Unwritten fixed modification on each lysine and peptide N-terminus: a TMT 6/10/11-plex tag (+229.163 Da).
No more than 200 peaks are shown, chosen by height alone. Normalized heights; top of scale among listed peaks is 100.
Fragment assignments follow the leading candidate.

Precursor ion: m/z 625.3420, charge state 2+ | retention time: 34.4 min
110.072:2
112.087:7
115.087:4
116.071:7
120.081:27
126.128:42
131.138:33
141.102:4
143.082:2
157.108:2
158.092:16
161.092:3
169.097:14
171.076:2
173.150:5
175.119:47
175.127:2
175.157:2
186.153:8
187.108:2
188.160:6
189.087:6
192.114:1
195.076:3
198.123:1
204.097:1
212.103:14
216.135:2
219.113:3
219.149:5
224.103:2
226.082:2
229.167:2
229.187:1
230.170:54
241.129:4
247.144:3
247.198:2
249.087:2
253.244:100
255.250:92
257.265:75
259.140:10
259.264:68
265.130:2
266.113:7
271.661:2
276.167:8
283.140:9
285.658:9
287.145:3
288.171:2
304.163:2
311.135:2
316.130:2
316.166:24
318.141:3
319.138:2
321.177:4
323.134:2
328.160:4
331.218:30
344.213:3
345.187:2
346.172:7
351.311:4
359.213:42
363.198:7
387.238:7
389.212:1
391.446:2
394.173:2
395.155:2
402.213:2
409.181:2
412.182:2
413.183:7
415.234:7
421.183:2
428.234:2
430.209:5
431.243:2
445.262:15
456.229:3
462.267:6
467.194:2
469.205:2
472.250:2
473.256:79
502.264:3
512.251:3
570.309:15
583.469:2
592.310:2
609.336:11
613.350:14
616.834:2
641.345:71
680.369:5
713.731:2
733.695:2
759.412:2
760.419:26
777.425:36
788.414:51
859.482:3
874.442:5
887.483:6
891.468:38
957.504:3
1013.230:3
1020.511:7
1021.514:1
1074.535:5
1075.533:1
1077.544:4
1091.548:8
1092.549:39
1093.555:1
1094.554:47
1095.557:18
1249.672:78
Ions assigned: 175.119 (y1), 276.167 (y2), 363.198 (y3), 462.267 (y4), 609.336 (y5), 680.369 (y6), 777.425 (y7), 891.468 (y8), 359.213 (b1), 473.256 (b2), 570.309 (b3), 641.345 (b4), 788.414 (b5), 887.483 (b6), 157.108 (y1-H2O), 158.092 (y1-NH3), 259.140 (y2-NH3), 345.187 (y3-H2O), 346.172 (y3-NH3), 592.310 (y5-NH3), 759.412 (y7-H2O), 874.442 (y8-NH3), 456.229 (b2-NH3), 331.218 (a1), 445.262 (a2), 613.350 (a4), 760.419 (a5), 859.482 (a6), 1249.672 (p), 283.140 (internal-NPA), 316.166 (internal-PAF), 415.234 (internal-PAFV), 430.209 (internal-NPAF), 502.264 (internal-PAFVS), 112.087 (imm R-NH3), 120.081 (imm F), 230.170 (tag ion), 126.128 (reporter), 131.138 (reporter)
Peptide candidates: {"ENPAFVSTR": "very high"}
Molecular formula: C52[13C]4H89N14[15N]O17 | Calculated monoisotopic mass: 1248.6665 Da | Precursor error: +2.3 ppm | Explained intensity: 55% | Bond coverage: 8 of 8 | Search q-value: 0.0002

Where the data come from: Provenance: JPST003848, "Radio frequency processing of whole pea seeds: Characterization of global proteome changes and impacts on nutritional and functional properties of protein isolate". Taxon: Lathyrus oleraceus subsp. oleraceus. The sample: material: seed protein isolate. Proteolysis: trypsin. The measurements were made on Q Exactive.